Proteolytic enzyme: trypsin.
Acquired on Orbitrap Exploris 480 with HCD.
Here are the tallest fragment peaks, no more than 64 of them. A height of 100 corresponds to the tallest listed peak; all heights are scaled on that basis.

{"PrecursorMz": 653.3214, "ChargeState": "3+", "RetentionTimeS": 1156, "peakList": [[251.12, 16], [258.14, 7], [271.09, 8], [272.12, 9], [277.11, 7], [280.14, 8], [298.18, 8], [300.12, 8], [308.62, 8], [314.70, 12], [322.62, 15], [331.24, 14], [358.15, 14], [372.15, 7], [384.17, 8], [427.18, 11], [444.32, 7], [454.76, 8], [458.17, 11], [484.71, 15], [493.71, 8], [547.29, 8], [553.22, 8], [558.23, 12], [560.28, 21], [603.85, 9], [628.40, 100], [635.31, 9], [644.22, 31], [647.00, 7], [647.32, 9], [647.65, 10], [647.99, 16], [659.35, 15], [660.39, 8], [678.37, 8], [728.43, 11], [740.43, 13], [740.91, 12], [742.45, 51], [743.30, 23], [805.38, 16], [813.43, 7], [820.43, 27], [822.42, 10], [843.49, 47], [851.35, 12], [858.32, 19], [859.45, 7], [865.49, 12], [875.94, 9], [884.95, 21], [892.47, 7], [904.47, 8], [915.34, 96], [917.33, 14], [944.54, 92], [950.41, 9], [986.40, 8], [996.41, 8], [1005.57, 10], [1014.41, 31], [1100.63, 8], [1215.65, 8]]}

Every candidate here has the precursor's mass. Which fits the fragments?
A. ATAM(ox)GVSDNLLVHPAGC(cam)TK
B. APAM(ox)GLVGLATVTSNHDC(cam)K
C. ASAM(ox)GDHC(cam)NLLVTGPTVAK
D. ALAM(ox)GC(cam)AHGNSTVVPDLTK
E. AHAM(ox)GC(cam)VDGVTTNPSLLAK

Option E. How many b and y ions match? 0 for A, 0 for B, 0 for C, 0 for D and 20 for E.

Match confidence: firm, 99%
Assignments:
internal GVT 258.14
internal VDG 272.12
b3 280.14
internal PSL 298.18
y6 2+ 314.70
b6 2+ 322.62
y3 331.24
b7 2+ 372.15
b4 427.18
y4 444.32
b9 2+ 458.17
b11 2+ 558.23
y16 3+ 560.28
y6 628.40
b6 644.22
precursor-H2O 3+ 647.32
precursor-NH3 3+ 647.65
y7 742.45
b7 743.30
y8 843.49
b9-CH4SO 851.35
b8 858.32
b9 915.34
y9 944.54
b10-CH4SO 950.41
b10-H2O 996.41
b10 1014.41
y11 1100.63
y12 1215.65